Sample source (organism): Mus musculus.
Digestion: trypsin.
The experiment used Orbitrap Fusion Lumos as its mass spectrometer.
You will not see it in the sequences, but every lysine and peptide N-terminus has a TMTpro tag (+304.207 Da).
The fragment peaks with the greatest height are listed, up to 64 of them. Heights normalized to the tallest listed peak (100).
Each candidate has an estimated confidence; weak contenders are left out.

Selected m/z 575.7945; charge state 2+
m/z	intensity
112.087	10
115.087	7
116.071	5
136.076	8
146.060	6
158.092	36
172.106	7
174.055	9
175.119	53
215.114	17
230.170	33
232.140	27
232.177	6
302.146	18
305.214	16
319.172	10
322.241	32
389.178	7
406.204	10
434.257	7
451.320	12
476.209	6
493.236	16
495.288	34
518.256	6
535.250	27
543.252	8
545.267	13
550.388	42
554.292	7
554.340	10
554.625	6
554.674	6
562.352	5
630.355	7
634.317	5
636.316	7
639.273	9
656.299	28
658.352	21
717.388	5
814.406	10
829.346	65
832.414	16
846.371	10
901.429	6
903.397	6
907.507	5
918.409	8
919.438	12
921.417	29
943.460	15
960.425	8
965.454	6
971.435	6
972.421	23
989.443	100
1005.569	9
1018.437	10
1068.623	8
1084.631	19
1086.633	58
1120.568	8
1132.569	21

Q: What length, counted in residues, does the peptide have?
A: Peptide length = 7 residues.

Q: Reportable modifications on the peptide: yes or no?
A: The answer is yes: oxidation to kynurenine on W1.

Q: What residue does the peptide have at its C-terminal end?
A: That is arginine (R).

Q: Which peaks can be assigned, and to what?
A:
175.119: y1
232.140: y2
319.172: y3
406.204: y4
493.236: y5
656.299: y6
495.288: b1
658.352: b2
832.414: b4
919.438: b5
158.092: y1-NH3
215.114: y2-NH3
302.146: y3-NH3
389.178: y4-NH3
476.209: y5-NH3
639.273: y6-NH3
814.406: b4-H2O
901.429: b5-H2O
630.355: a2
717.388: a3
112.087: immonium R-NH3
136.076: immonium Y
305.214: tag ion

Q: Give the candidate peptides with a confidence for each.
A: W(kyn)YSSSGR (90%)

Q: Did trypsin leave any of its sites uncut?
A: The peptide contains none.

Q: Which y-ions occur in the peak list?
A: y1, y2, y3, y4, y5 and y6.

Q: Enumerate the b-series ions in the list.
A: b1, b2, b4 and b5.

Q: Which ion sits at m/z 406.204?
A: The ion observed at m/z 406.204 is y4. It represents the last 4 residues (SSGR), charge 1+.